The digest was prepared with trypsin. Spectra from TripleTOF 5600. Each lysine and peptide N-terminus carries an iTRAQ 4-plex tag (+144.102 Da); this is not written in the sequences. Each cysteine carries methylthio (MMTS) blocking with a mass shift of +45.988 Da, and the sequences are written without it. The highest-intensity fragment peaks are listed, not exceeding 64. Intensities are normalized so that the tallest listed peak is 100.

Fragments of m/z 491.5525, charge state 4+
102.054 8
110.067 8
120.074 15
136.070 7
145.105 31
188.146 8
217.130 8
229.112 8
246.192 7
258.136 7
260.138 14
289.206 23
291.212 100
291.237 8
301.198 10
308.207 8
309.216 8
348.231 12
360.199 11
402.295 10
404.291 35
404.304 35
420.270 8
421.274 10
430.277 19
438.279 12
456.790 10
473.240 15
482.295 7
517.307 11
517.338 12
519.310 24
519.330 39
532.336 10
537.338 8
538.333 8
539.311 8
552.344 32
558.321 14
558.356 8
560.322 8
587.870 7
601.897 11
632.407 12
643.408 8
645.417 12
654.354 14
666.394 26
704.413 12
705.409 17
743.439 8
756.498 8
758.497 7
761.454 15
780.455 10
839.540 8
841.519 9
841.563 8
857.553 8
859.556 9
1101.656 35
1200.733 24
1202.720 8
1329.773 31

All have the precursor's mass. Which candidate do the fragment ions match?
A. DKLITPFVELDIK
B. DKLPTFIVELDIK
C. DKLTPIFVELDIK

Choice A (DKLITPFVELDIK). In terms of matched b and y ions, the counts are 15 for A, 12 for B and 12 for C.

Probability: 99%
Assigned peaks: y1 at 291.21; y2 at 404.30; y3 at 519.33; y4 at 632.41; y5 at 761.45; b1 at 260.14; b2 at 532.34; b3 at 645.42; b4 at 758.50; b5 at 859.56; b5(2+) at 430.28; b7(2+) at 552.34; b8 at 1202.72; b9(2+) at 666.39; b11(2+) at 780.46; y5-H2O at 743.44; b5-H2O(2+) at 421.27; internal PFVE at 473.24; E immonium at 102.05